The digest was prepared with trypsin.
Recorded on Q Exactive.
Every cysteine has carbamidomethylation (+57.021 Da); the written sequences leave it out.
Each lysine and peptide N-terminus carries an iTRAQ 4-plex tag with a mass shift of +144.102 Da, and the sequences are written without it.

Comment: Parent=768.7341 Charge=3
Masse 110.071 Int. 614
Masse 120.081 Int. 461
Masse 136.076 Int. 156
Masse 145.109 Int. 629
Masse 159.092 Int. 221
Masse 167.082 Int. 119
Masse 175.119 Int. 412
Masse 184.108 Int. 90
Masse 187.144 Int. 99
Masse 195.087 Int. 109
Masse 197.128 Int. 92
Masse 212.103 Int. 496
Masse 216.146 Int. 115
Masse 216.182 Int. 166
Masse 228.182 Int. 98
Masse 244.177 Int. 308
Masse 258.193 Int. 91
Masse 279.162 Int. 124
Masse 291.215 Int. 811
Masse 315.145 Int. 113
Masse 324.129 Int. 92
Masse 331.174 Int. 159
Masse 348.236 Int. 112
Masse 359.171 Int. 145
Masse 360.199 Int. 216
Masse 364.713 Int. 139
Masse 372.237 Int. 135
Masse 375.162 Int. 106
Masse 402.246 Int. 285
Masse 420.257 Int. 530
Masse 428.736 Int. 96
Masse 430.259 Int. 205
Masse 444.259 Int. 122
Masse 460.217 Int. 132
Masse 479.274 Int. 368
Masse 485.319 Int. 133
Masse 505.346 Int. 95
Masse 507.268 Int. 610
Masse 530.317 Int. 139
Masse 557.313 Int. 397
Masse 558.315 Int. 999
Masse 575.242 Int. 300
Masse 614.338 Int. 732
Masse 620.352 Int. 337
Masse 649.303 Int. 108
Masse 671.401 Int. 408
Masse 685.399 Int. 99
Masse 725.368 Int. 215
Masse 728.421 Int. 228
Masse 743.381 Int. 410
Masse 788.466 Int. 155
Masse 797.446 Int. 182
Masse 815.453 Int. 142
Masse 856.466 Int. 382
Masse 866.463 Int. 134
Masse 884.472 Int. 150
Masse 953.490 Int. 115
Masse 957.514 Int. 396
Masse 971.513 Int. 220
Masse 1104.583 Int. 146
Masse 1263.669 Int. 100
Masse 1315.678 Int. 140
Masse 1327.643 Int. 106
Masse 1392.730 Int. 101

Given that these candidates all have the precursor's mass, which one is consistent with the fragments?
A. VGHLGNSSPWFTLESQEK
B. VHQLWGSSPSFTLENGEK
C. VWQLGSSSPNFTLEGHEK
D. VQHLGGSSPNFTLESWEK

Answer: C

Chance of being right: 99%
Fragment matches:
110.071: imm. H
120.081: imm. F
145.109: whole tag
159.092: imm. W
184.108: internal-PN-CO
195.087: internal-GH
212.103: internal-PN
216.182: a1
244.177: b1
279.162: y3^2+
291.215: y1
315.145: internal-WQ
324.129: internal-EGH
359.171: internal-PNF
402.246: y2-H2O
420.257: y2
428.736: y6^2+
430.259: b2
460.217: internal-PNFT
530.317: a3
557.313: y3
558.315: b3
614.338: y4
671.401: b4
725.368: y5-H2O
728.421: b5
743.381: y5
797.446: b6-H2O
815.453: b6
856.466: y6
884.472: b7-H2O
957.514: y7
971.513: b8-H2O
1104.583: y8
1315.678: y10